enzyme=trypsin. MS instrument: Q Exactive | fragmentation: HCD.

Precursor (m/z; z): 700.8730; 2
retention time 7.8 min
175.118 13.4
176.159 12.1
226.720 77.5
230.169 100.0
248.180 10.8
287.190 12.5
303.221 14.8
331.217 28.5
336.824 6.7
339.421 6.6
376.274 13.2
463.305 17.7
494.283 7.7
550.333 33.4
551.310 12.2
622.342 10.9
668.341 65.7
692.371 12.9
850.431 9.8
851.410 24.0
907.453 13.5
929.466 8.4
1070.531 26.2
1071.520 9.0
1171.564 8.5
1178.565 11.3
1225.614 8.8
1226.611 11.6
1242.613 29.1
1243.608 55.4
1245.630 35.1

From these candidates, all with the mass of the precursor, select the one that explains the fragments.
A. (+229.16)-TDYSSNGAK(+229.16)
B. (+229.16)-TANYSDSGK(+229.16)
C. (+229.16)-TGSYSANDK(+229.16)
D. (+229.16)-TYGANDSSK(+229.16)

Candidate D.

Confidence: 99%
Peak assignments: 230.169 [whole tag] | 550.333 [y(3)] | 331.217 [b(1)] | 1070.531 [y(8)] | 851.410 [b(6)] | 463.305 [y(2)] | 303.221 [a(1)] | 907.453 [y(7)] | 376.274 [y(1)] | 692.371 [precursor-NH3(2+)] | 551.310 [b(3)] | 622.342 [b(4)] | 850.431 [y(6)] | 1071.520 [y(8) M+1] | 494.283 [b(2)]